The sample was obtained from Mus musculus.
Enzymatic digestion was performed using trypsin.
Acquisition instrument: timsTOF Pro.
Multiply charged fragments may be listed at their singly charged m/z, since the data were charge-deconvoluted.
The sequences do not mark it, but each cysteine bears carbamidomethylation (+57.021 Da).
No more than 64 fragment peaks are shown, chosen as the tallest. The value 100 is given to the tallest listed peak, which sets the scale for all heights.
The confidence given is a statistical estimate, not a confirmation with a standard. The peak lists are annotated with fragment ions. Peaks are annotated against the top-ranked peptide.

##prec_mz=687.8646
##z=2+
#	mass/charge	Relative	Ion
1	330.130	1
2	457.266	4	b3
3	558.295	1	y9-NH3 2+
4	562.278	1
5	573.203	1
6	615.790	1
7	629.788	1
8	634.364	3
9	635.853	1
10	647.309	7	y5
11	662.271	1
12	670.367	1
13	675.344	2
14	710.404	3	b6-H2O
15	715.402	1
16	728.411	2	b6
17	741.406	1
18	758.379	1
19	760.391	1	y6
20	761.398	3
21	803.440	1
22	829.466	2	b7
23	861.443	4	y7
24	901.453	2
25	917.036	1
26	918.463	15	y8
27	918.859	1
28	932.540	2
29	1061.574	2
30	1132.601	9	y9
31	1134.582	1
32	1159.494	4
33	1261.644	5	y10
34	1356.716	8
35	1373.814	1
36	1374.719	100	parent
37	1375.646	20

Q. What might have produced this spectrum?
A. LEK[hydroxyisobutyryl]GTITQNER
Estimated probability: 0.90